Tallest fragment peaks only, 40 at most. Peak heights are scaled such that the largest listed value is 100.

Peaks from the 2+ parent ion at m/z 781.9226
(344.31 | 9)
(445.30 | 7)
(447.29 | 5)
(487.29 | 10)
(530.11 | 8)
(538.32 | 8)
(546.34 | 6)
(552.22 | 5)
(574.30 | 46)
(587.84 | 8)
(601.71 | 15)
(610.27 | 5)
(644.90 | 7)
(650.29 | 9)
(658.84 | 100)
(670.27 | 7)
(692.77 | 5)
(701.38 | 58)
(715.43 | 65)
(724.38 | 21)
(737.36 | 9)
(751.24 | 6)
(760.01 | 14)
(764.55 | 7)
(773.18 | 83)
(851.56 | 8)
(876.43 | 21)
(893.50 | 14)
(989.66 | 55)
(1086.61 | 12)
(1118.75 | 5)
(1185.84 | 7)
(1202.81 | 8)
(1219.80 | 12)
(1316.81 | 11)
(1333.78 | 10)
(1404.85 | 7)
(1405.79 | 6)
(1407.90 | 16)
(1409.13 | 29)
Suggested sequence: [TMT6plex]-NTEYRPIVNID [99%]
PTMs: a TMT 6/10/11-plex tag on the N-terminus | Formula: C66[13C]4H112N17[15N]O22 | Monoisotopic mass: 1561.8303 Da | Explained intensity: 66% | Bonds covered: 8 of 10 | Neutral mass: 1561.831 Da
Explained peaks:
y6 670.27
y8 989.66
y9 1118.75
y10 1219.80
y10++ 610.27
b1 344.31
b2 445.30
b3 574.30
b4 737.36
b5 893.50
b5++ 447.29
b8 1202.81
b9 1316.81
b9++ 658.84
b10++ 715.43
b5-NH3 876.43
b7-NH3 1086.61
b8-NH3 1185.84
a3 546.34
precursor-H2O++ 773.18

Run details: Sample from Paratrimastix pyriformis. Conditions of this sample: material: cells; tmt channels: differential centrifugation subcellular fractions (LOPIT). Protease used: trypsin. The spectra come from Orbitrap Fusion, and fragmentation was by CID. Fragment m/z values are accurate only to about 0.5.